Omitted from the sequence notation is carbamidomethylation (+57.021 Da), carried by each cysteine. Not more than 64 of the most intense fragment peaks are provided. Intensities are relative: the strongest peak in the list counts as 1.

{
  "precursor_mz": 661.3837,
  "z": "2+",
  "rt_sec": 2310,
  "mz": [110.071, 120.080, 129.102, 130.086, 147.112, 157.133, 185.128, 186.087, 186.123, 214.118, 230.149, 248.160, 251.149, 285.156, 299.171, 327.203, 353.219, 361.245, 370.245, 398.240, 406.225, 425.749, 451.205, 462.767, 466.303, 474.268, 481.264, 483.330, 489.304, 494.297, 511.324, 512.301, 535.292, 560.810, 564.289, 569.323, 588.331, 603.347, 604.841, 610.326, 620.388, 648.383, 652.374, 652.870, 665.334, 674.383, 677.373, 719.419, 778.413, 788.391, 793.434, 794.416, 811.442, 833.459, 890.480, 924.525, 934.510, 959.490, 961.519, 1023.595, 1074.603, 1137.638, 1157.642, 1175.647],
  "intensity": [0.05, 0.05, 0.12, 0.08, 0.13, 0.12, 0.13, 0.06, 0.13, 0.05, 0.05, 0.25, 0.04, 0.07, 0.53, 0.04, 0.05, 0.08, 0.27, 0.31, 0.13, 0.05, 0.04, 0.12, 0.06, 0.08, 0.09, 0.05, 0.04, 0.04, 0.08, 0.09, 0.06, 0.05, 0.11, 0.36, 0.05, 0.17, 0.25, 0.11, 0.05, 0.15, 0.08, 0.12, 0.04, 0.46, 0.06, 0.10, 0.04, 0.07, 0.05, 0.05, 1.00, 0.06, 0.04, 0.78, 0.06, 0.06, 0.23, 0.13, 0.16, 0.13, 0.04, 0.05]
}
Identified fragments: 147.112 [y1 +K], 248.160 [y2 +T], 361.245 [y3 +L], 489.304 [y4 +Q], 603.347 [y5 +N], 674.383 [y6 +A], 811.442 [y7 +H], 406.225 [y7++], 924.525 [y8 +L], 462.767 [y8++], 1023.595 [y9 +V], 512.301 [y9++], 1137.638 [y10 +N], 569.323 [y10++], 604.841 [y11++ +A], 185.128 [b2 +LA], 299.171 [b3 +N], 398.240 [b4 +V], 511.324 [b5 +L], 648.383 [b6 +H], 719.419 [b7 +A], 833.459 [b8 +N], 961.519 [b9 +Q], 481.264 [b9++], 1074.603 [b10 +L], 1175.647 [b11 +T], 588.331 [b11++], 129.102 [y1-H2O], 130.086 [y1-NH3], 230.149 [y2-H2O], 793.434 [y7-H2O], 794.416 [y7-NH3], 560.810 [y10-NH3++], 494.297 [b5-NH3], 1157.642 [b11-H2O], 157.133 [a2], 370.245 [a4], 483.330 [a5], 620.388 [a6], 652.374 [parent-H2O++], 652.870 [parent-NH3++], 186.087 [internal AN], 186.123 [internal NV-CO], 214.118 [internal NV], 251.149 [internal LH], 285.156 [internal ANV], 327.203 [internal NVL], 451.205 [internal HANQ], 110.071 [imm. H]
Best candidate: LANVLHANQLTK
Estimated confidence: firm
Modified residues: none; Molecular formula: C58H100N18O17; Theoretical neutral mass: 1320.7514 Da; Error: +1.1 ppm; Cleavages seen: 11 of 11; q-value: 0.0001; Neutral mass: 1320.753 Da; Order not fixed by the main ion series: none

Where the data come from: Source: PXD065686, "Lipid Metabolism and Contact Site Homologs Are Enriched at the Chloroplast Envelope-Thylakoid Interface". The sample derives from Lathyrus oleraceus. Sample details: material: chloroplast membrane fraction; extract: sucrose gradient membrane fraction, in-gel tryptic digest. The sample was digested using trypsin. Measured on Orbitrap Eclipse.